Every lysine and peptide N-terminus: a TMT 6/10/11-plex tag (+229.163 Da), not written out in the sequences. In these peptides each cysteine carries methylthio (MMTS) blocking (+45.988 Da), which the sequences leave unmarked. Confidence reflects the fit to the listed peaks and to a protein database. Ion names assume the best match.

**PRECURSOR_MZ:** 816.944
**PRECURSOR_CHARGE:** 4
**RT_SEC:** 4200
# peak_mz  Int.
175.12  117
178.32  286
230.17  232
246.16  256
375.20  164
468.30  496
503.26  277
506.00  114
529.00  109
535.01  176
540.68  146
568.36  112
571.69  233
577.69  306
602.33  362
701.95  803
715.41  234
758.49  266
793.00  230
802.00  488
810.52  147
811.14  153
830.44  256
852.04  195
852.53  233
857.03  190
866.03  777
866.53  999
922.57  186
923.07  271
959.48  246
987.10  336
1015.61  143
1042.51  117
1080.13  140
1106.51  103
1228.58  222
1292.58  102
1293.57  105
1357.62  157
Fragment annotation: y1 = 175.12 | whole tag = 230.17 | y2 = 246.16 | y3 = 375.20 | b6^3+ = 468.30 | y4 = 503.26 | b7^3+ = 506.00 | b8^3+ = 535.01 | b9^3+ = 577.69 | y5 = 602.33 | b6^2+ = 701.95 | y6 = 715.41 | b7^2+ = 758.49 | b8-H2O^2+ = 793.00 | b8^2+ = 802.00 | y7 = 830.44 | b9-H2O^2+ = 857.03 | b9^2+ = 866.03 | b9^2+ isotope = 866.53 | b10^2+ = 922.57 | b10^2+ isotope = 923.07 | y8 = 959.48 | b11^2+ = 987.10 | b12^2+ = 1015.61 | y9-CH4SO = 1042.51 | b13^2+ = 1080.13 | y9 = 1106.51 | y11-CH4SO = 1228.58 | y11 = 1292.58 | y11 isotope = 1293.57 | y12-CH4SO = 1357.62
Assignment: KKLETDISQIQ[Deamidated]GEM[Oxidation]EDIVQEAR (more likely than not); or KKLETDISQ[Deamidated]IQGEM[Oxidation]EDIVQEAR (less likely)
Same sequence; the site is what is uncertain.
Observed mass: 3263.747 Da

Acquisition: Origin (species): Mus musculus. Sample conditions: strain: C57BL/6J; material: quadriceps muscle; extract: TiO2 phosphopeptide enrichment (acetyl-lysine flow-through); sex: female; mixed groups: young, aged, aged + Corylin, pooled reference. Proteins were digested with trypsin. Instrument used: Orbitrap Fusion Lumos.